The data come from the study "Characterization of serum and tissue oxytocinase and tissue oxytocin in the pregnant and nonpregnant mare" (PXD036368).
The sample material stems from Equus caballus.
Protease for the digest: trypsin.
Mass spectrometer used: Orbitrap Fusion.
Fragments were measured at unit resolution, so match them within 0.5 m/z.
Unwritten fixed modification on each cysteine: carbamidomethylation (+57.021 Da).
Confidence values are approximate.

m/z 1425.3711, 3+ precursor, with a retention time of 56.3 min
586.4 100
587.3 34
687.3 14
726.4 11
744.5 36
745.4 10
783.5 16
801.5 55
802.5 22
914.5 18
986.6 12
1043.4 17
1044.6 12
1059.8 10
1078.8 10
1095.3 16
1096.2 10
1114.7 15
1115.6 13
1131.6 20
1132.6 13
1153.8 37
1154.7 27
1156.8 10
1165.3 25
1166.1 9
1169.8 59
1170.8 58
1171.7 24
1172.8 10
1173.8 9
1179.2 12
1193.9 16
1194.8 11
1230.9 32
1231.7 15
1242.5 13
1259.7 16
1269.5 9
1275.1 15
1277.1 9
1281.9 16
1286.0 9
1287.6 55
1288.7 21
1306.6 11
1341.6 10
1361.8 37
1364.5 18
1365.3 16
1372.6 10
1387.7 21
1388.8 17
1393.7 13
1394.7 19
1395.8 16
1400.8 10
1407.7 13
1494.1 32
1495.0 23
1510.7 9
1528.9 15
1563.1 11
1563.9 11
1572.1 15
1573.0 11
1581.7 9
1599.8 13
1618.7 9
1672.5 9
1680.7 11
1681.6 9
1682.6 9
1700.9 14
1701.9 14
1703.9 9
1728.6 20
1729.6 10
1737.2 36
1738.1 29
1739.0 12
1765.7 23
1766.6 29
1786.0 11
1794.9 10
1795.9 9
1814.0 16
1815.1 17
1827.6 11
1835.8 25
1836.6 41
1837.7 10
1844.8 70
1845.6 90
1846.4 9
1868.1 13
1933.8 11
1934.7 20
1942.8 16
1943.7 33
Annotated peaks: 586.4: y5, 687.3: y6 +T, 744.5: y7 +G, 801.5: y8 +G, 914.5: y9 +L, 1287.6: y12 +DEE, 1400.8: y13 +L, 1528.9: y14 +Q, 1599.8: y15 +A, 1700.9: y16 +T, 1814.0: y17 +L, 1078.8: y21^2, 1286.0: y25^2, 1572.1: y31^2, 1786.0: y34^2 +NWQ, 1131.6: b9, 1259.7: b11 +GA, 1387.7: b12 +Q, 1703.9: b15 +STQ, 1095.3: b20^2, 1230.9: b23^2 +SAI, 1494.1: b28^2, 1680.7: b31^2 +DEE, 1737.2: b32^2 +L, 1765.7: b33^2 +G, 1844.8: b35^2 +GT, 1942.8: b37^2 +PV, 783.5: y8-18, 986.6: b8-17, 1242.5: b11-17, 1165.3: b22-18^2, 1043.4: y20^2 or y10, 587.3: y5 13C, 745.4: y7 13C, 802.5: y8 13C, 1132.6: b9 13C, 1288.7: y12 13C, 1388.8: b12 13C, 1701.9: y16 13C, 1815.1: y17 13C
Assignment: QGQIIYNWQGAQSTQDEVAASAILTAQLDEELGGTPVQSR with an M+1 precursor, 55%; alternatively QGQIIYNWQGAQSTQ(deam)DEVAASAILTAQLDEELGGTPVQSR, 10%; alternatively QGQIIYNWQGAQ(deam)STQDEVAASAILTAQLDEELGGTPVQSR, 5%; alternatively QGQIIYN(deam)WQGAQSTQDEVAASAILTAQLDEELGGTPVQSR, 5%
Observed mass: 4273.091 Da (M+1 peak)